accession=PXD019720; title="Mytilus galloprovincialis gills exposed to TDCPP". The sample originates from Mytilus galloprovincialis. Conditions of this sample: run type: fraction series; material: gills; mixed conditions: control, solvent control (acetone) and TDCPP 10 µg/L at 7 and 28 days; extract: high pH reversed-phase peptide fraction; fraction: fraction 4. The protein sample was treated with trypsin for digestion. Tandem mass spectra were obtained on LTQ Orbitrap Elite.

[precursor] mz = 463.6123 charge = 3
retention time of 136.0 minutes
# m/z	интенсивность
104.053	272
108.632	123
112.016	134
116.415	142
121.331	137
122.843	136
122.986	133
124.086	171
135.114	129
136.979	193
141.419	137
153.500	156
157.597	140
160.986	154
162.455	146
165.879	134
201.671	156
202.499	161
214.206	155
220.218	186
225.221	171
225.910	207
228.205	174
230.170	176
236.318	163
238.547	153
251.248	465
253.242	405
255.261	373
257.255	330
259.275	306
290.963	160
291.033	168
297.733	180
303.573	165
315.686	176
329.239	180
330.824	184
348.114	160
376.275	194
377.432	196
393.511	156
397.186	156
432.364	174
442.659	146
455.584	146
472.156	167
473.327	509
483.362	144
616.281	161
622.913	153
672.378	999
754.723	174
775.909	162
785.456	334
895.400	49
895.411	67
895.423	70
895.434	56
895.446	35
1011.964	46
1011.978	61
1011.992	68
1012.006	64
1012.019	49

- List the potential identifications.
  [TMT6plex]-VVEDLMPK[TMT6plex]
Conf.: fairly confident, 95%

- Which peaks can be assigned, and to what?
  376.275: y1 | 473.327: y2 | 329.239: b1 | 672.378: b4 | 785.456: b5 | 104.053: imm. M | 230.170: cleaved tag